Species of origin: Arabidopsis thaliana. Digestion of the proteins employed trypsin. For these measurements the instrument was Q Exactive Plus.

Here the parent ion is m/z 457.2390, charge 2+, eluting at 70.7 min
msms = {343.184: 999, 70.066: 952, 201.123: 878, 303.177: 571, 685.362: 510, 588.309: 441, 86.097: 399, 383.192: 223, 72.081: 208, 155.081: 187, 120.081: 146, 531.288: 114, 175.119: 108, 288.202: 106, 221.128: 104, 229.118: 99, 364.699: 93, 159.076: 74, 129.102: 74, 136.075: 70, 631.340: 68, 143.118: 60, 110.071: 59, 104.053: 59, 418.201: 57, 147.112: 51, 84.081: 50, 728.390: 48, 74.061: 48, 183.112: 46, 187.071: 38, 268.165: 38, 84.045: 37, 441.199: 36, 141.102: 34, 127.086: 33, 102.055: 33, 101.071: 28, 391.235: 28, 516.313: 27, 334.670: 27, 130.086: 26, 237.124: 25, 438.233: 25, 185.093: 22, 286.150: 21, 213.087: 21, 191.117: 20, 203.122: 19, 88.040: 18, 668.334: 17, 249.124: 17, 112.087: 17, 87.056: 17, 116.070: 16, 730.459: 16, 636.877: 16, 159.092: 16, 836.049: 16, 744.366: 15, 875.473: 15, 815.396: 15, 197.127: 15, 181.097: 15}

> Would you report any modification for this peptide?
No modification to report.

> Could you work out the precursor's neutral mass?
With 1.00728 as the proton mass, (m/z − 1.00728) × 2 = 912.463 Da.

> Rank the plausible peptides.
DLPGLDQR [0.99]

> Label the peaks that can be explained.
{"y1": 175.119, "y2": 303.177, "y3": 418.201, "y4": 531.288, "y5": 588.309, "y6": 685.362, "y6^2": 343.184, "b2": 229.118, "b4": 383.192, "y2-NH3": 286.150, "y6-NH3": 668.334, "y6-NH3^2": 334.670, "a1": 88.040, "a2": 201.123, "int. PG-CO": 127.086, "int. PG": 155.081, "int. LPG": 268.165, "P immonium": 70.066, "Q-NH3 immonium": 84.045, "L/I immonium": 86.097, "Q immonium": 101.071, "R-NH3 immonium": 112.087}

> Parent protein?
Dynamin-2A (DRP2A, Q9SE83), residues 143 to 150 (shared; other genes: 7).

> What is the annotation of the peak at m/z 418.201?
Ion y3 is the peak at m/z 418.201: the last 3 residues (DQR), charge 1+.

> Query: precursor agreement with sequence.
Error -3.3 ppm vs. calculated m/z 457.2405.

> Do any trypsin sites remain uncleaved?
No missed sites.